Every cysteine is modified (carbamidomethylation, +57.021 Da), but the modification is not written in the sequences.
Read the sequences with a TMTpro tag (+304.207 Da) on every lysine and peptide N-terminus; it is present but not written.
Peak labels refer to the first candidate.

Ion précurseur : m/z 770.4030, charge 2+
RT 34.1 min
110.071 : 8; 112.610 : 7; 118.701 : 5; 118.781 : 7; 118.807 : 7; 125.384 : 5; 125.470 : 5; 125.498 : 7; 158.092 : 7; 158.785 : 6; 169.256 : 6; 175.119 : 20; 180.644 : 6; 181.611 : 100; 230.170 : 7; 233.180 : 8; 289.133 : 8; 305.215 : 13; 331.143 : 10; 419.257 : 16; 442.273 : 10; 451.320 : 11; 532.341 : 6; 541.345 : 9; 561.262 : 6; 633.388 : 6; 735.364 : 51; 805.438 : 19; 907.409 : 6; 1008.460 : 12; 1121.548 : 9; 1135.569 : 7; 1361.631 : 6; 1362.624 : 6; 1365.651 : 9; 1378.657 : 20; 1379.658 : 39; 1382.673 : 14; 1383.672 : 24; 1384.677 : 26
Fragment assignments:
  158.092 y1-NH3+
  175.119 y1+
  289.133 y2-NH3+
  305.215 cleaved tag
  331.143 internal-VCA
  419.257 b1+
  532.341 b2+
  633.388 b3+
  735.364 y6+
  805.438 b5+
  907.409 y8+
  1008.460 y9+
  1121.548 y10+
  1135.569 b8+
Suggested sequence: NLTGDVCAVMR, 0.99
Precursor mass error: +2.9 ppm | Explained intensity: 34% | Bonds covered: 6 of 10 | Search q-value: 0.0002 | Protein match: SWI/SNF complex subunit SMARCC1 (SMARCC1, Q92922) | Species: Homo sapiens | Order not shown by the fragments: G4-D5, V6-A8, V9-M10

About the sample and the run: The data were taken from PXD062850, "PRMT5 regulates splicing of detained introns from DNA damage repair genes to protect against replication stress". The sample is from Homo sapiens. Urea lysis, reduction and alkylation, chloroform-methanol precipitation, LysC/trypsin digestion, TMT labelling, basic pH reversed-phase fractionation (96 concatenated to 24, 12 analysed), LC-MS/MS on Orbitrap Eclipse. Experimental condition: material: Merkel cell carcinoma cells. The proteins were cleaved with trypsin. How were the spectra acquired? On Orbitrap Eclipse, using HCD.